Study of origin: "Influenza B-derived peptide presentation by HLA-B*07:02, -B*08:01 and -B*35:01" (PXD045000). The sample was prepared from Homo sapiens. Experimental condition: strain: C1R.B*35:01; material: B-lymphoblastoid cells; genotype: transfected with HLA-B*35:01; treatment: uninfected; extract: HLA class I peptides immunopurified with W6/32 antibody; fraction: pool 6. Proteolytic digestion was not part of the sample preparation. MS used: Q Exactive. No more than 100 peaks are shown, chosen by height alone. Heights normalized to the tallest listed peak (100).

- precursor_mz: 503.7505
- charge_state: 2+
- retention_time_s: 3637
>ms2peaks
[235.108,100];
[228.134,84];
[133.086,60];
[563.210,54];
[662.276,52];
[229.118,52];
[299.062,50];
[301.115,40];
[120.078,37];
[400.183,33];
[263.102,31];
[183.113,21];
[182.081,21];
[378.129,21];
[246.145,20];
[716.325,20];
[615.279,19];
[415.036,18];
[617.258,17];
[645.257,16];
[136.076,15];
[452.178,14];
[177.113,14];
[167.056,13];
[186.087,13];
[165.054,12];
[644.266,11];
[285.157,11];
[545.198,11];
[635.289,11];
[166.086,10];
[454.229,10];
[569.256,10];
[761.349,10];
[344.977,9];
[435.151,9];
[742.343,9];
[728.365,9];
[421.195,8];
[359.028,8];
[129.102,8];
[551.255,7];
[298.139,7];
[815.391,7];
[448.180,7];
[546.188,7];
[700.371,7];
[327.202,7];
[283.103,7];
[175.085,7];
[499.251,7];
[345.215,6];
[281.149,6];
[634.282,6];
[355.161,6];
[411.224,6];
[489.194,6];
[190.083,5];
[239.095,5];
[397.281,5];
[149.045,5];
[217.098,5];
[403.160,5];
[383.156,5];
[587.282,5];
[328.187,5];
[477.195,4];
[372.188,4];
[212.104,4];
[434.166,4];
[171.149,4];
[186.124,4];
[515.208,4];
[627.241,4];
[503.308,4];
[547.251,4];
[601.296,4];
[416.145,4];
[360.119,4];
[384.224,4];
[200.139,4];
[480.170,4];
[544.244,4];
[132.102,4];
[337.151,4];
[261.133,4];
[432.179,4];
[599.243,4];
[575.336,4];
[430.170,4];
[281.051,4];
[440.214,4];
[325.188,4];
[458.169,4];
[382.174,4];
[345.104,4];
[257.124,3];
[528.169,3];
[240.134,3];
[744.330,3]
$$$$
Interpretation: DFDGQVVQV
Posterior probability: 99%
Mods: none | Precursor error: +9.6 ppm | Matched intensity: 47% | Residues the ladder does not order: D1-F2, Q8-V9
Peak assignments: 228.134 -> y2-H2O+; 229.118 -> y2-NH3+; 235.108 -> a2+; 246.145 -> y2+; 263.102 -> b2+; 285.157 -> internal GQV; 301.115 -> internal DGQ; 327.202 -> y3-H2O+; 328.187 -> y3-NH3+; 345.215 -> y3+; 360.119 -> b3-H2O+; 378.129 -> b3+; 384.224 -> internal GQVV; 400.183 -> internal DGQV; 435.151 -> b4+; 448.180 -> internal FDGQ; 545.198 -> b5-H2O+; 546.188 -> b5-NH3+; 563.210 -> b5+; 634.282 -> a6+; 644.266 -> b6-H2O+; 645.257 -> b6-NH3+; 662.276 -> b6+; 761.349 -> b7+